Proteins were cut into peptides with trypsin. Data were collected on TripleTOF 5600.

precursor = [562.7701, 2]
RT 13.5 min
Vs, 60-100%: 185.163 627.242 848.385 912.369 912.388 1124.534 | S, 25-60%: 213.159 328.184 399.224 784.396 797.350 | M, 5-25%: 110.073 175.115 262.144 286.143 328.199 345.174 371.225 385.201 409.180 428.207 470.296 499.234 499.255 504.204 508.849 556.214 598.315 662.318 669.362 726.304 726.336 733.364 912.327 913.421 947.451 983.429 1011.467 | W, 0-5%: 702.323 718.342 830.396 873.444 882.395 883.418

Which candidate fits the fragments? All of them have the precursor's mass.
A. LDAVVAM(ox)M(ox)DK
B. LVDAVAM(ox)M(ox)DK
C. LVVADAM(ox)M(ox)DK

Best fit: B

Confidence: 99%
Peak assignments: 262.144 -> y2, 409.180 -> y3, 556.214 -> y4, 627.242 -> y5, 726.304 -> y6, 797.350 -> y7, 912.388 -> y8, 1011.467 -> y9, 213.159 -> b2, 328.184 -> b3, 399.224 -> b4, 345.174 -> y3-CH4SO, 662.318 -> y6-CH4SO, 733.364 -> y7-CH4SO, 848.385 -> y8-CH4SO, 947.451 -> y9-CH4SO, 185.163 -> a2, 371.225 -> a4, 1124.534 -> prec, 286.143 -> internal-VDA